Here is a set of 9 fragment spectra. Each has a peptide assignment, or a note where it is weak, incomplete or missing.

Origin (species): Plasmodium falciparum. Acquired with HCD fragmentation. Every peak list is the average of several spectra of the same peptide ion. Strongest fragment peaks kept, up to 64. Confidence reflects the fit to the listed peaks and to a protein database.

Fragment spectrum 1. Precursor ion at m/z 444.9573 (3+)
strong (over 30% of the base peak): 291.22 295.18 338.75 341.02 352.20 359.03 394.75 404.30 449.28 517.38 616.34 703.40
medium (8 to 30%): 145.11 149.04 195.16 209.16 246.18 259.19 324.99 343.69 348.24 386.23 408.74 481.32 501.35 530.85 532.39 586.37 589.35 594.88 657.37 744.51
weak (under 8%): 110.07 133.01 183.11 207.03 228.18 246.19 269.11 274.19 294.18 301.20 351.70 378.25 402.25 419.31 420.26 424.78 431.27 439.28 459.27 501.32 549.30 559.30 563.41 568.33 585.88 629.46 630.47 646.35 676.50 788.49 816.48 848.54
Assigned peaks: 291.22 y1, 404.30 y2, 517.38 y3, 630.47 y4, 744.51 y5, 209.16 b1 2+, 589.35 b3, 295.18 b3 2+, 703.40 b4, 352.20 b4 2+, 816.48 b5, 408.74 b5 2+, 274.19 y1-NH3, 343.69 b4-NH3 2+, 788.49 a5, 439.28 prec-NH3 3+, 145.11 cleaved tag
Proposed sequence: [+144.1021]-K[+144.1021]GDNILIK[+144.1021] (99%)
Modified residues: an iTRAQ 4-plex tag on the N-terminus, an iTRAQ 4-plex tag on K1 and an iTRAQ 4-plex tag on K8 | Order not shown by the fragments: G2-D3

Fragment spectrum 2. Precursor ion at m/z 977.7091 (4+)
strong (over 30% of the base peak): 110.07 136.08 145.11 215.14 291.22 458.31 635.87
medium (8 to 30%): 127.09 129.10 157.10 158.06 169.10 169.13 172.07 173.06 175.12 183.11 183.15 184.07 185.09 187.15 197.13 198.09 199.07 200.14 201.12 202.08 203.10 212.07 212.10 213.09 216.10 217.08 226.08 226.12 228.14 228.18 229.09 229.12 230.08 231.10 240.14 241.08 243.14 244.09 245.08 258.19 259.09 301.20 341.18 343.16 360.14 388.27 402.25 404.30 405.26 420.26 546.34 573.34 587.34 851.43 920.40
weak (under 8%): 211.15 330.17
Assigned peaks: 175.12 y1, 458.31 y4, 573.34 y5, 851.43 y7, 258.19 b1, 136.08 imm Y, 145.11 cleaved tag
Proposed sequence: [+144.1021]-LNS[+79.9663]TQSTMNIEGNINNEK[+144.1021]DDIIEDYDDGLIR (25%) or [+144.1021]-LNSTQS[+79.9663]TMNIEGNINNEK[+144.1021]DDIIEDYDDGLIR (20%) or [+144.1021]-LNST[+79.9663]QSTMNIEGNINNEK[+144.1021]DDIIEDYDDGLIR (10%) or another sequence or form (45%)

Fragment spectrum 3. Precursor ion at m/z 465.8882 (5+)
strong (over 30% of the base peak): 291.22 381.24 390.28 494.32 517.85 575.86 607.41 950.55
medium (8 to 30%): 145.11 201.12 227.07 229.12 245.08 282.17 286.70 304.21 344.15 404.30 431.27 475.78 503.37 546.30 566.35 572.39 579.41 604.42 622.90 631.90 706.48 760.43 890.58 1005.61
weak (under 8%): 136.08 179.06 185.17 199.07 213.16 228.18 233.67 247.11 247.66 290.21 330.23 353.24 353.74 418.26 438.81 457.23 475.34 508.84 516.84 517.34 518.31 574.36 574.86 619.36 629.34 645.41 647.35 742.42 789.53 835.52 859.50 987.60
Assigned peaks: 291.22 y1, 390.28 y2, 503.37 y3, 604.42 y4, 438.81 y5 2+, 517.85 y7 2+, 631.90 y9 2+, 282.17 b1, 381.24 b2, 494.32 b3, 247.66 b3 2+, 607.41 b4, 304.21 b4 2+, 706.48 b5, 353.74 b5 2+, 835.52 b6, 418.26 b6 2+, 950.55 b7, 475.78 b7 2+, 508.84 y7-H2O 2+, 566.35 y8-H2O 2+, 622.90 y9-H2O 2+, 353.24 a2, 579.41 a4, 185.17 internal VL-CO, 201.12 internal VE-CO, 213.16 internal VL, 227.07 internal ED-H2O, 229.12 internal VE, 245.08 internal ED, 330.23 internal GK[+144.1021], 344.15 internal VED, 431.27 internal TGK[+144.1021], 457.23 internal IVED, 546.30 internal DTGK[+144.1021], 145.11 cleaved tag
Proposed sequence: [+144.1021]-HVLIVEDIIDTGK[+144.1021]TLVK[+144.1021] (99%)
Modified residues: an iTRAQ 4-plex tag on the N-terminus, an iTRAQ 4-plex tag on K13 and an iTRAQ 4-plex tag on K17 | Order not shown by the fragments: I9-D10, T11-G12

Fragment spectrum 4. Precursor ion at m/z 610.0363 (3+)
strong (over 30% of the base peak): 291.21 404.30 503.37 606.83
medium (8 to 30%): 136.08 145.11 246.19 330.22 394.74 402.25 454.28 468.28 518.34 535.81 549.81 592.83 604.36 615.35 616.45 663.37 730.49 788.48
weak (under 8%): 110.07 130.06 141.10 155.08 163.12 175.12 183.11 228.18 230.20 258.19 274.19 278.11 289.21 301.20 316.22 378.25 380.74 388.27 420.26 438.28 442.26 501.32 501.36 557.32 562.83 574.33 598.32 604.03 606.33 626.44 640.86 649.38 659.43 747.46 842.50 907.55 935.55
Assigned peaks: 291.21 y1, 404.30 y2, 503.37 y3, 616.45 y4, 730.49 y5, 258.19 b1, 659.43 b3, 330.22 b3 2+, 788.48 b4, 394.74 b4 2+, 935.55 b5, 468.28 b5 2+, 549.81 b6 2+, 606.83 b7 2+, 663.37 b8 2+, 274.19 y1-NH3, 640.86 y9-H2O 2+, 598.32 b7-NH3 2+, 230.20 a1, 907.55 a5, 604.03 prec-H2O 3+, 604.36 prec-NH3 3+, 278.11 internal YN, 402.25 internal K[+144.1021]E, 136.08 imm Y, 145.11 cleaved tag
Proposed sequence: [+144.1021]-LK[+144.1021]EEFYNIVIK[+144.1021] (99%)
Modified residues: an iTRAQ 4-plex tag on the N-terminus, an iTRAQ 4-plex tag on K2 and an iTRAQ 4-plex tag on K11 | Order not shown by the fragments: K2-E3

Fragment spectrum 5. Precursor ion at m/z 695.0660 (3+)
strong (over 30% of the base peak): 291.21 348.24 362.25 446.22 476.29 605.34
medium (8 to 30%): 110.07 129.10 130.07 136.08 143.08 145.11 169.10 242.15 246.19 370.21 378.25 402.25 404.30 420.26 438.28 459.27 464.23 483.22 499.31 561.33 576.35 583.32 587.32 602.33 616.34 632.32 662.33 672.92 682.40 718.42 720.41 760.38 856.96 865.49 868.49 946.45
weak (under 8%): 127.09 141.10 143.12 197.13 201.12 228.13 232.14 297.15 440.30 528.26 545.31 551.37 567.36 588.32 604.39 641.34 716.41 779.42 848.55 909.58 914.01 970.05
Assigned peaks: 291.21 y1, 348.24 y2, 576.35 y4, 848.55 y5, 561.33 y7 2+, 682.40 y9 2+, 856.96 y12 2+, 720.41 b5, 868.49 b12 2+, 440.30 b3-H2O, 145.11 cleaved tag
Proposed sequence: [+144.1021]-ILSFDIEC[+57.0215]IK[+144.1021]LDGK[+144.1021] (99%)
Modified residues: an iTRAQ 4-plex tag on the N-terminus, carbamidomethylation on C8, an iTRAQ 4-plex tag on K10 and an iTRAQ 4-plex tag on K14 | Order not shown by the fragments: I1-L2, S3-D5, I6-E7, C8-I9, L11-D12

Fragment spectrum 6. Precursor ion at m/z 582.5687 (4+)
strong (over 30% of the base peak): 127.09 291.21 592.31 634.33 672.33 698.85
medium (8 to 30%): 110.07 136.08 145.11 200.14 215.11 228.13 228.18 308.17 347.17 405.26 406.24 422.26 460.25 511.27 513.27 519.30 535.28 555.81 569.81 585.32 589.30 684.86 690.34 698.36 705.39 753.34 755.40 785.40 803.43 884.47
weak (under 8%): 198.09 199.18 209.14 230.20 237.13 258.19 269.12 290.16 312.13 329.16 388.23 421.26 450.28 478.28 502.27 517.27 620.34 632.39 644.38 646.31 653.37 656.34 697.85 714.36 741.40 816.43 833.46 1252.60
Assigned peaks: 291.21 y1, 406.24 y2, 535.28 y3, 592.31 y4, 705.39 y5, 258.19 b1, 478.28 b3, 753.34 b5, 513.27 b6 2+, 569.81 b7 2+, 634.33 b8 2+, 698.85 b9 2+, 755.40 b10 2+, 388.23 y2-H2O, 517.27 y3-H2O, 690.34 b9-NH3 2+, 803.43 b11-NH3 2+, 230.20 a1, 450.28 a3, 644.38 internal K[+144.1021]IEE, 136.08 imm Y, 145.11 cleaved tag
Proposed sequence: [+144.1021]-LGYC[+57.0215]DK[+144.1021]IEEIIIGEDK[+144.1021] (99%)
Modified residues: an iTRAQ 4-plex tag on the N-terminus, carbamidomethylation on C4, an iTRAQ 4-plex tag on K6 and an iTRAQ 4-plex tag on K16 | Order not shown by the fragments: G2-Y3, C4-D5

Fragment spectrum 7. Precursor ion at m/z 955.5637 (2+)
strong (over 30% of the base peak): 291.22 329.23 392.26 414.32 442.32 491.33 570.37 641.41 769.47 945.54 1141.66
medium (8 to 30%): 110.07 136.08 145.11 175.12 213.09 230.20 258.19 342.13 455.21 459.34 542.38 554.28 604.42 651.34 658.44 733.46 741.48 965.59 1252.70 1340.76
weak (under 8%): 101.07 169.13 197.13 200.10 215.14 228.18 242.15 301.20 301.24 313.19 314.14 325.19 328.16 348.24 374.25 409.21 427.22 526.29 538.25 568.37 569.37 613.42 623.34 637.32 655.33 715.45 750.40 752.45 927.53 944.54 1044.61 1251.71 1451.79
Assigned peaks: 291.22 y1, 392.26 y2, 491.33 y3, 604.42 y4, 733.46 y5, 945.54 y7, 1044.61 y8, 1141.66 y9, 1340.76 y11, 258.19 b1, 329.23 b2, 442.32 b3, 570.37 b4, 641.41 b5, 769.47 b6, 965.59 b8, 374.25 y2-H2O, 715.45 y5-H2O, 927.53 y7-H2O, 1251.71 y10-H2O, 1252.70 y10-NH3, 1451.79 y12-NH3, 752.45 b6-NH3, 230.20 a1, 301.24 a2, 414.32 a3, 542.38 a4, 613.42 a5, 741.48 a6, 169.13 internal PV-CO, 197.13 internal PV, 200.10 internal QA, 213.09 internal PD, 242.15 internal LQ, 313.19 internal ALQ, 325.19 internal QPV, 328.16 internal QAQ, 342.13 internal PDE, 409.21 internal PVPD, 455.21 internal PDEL, 538.25 internal PVPDE, 554.28 internal PDELV, 651.34 internal PVPDEL, 655.33 internal PDELVT, 101.07 imm Q, 145.11 cleaved tag
Proposed sequence: [+144.1021]-LALQAQPVPDELVTK[+144.1021] (99%)
Modified residues: an iTRAQ 4-plex tag on the N-terminus and an iTRAQ 4-plex tag on K15 | Order not shown by the fragments: P9-D10

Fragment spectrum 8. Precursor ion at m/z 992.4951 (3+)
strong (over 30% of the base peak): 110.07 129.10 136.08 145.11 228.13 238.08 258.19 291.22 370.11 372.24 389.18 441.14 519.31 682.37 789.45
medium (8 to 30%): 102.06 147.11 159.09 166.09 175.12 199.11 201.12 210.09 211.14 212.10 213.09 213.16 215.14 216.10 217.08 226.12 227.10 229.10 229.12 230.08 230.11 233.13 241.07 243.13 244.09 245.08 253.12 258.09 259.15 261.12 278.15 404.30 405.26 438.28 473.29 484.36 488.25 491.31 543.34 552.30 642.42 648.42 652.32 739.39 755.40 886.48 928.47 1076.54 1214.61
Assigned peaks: 291.22 y1, 405.26 y2, 652.32 y4, 928.47 y6, 258.19 b1, 543.34 b3, 642.42 b4, 789.45 b5, 244.09 internal GEG, 102.06 imm E, 136.08 imm Y, 159.09 imm W, 145.11 cleaved tag
Proposed sequence: [+144.1021]-IVWVM[+15.9949]PNTPC[+57.0215]LVGEGSFIYC[+57.0215]SNK[+144.1021] (90%)
Modified residues: an iTRAQ 4-plex tag on the N-terminus, oxidation on M5, carbamidomethylation on C10, carbamidomethylation on C20 and an iTRAQ 4-plex tag on K23 | Order not shown by the fragments: V2-W3, P6-F17, I18-Y19, C20-S21

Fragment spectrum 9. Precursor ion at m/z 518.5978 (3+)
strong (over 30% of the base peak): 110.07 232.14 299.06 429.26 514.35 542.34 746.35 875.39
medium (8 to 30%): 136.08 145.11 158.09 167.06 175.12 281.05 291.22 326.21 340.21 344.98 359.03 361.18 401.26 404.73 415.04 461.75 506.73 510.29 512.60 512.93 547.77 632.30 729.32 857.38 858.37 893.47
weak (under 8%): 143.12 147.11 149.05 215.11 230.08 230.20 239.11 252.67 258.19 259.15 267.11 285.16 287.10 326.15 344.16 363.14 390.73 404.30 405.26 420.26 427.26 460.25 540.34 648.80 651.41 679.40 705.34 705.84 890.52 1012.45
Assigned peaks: 175.12 y1, 232.14 y2, 361.18 y3, 460.25 y4, 632.30 y6, 746.35 y7, 875.39 y8, 1012.45 y9, 506.73 y9 2+, 648.80 y12 2+, 258.19 b1, 429.26 b3, 542.34 b4, 679.40 b5, 340.21 b5 2+, 404.73 b6 2+, 461.75 b7 2+, 547.77 b9 2+, 158.09 y1-NH3, 215.11 y2-NH3, 344.16 y3-NH3, 729.32 y7-NH3, 857.38 y8-H2O, 858.37 y8-NH3, 230.20 a1, 401.26 a3, 514.35 a4, 651.41 a5, 512.60 prec-H2O 3+, 512.93 prec-NH3 3+, 230.08 internal ND, 239.11 internal HE-CO, 267.11 internal HE, 285.16 internal GNI, 287.10 internal NDG, 110.07 imm H, 145.11 cleaved tag
Proposed sequence: [+144.1021]-IGNIHENDGVEGR (99%)
Modified residues: an iTRAQ 4-plex tag on the N-terminus | Order not shown by the fragments: G2-N3, D8-G9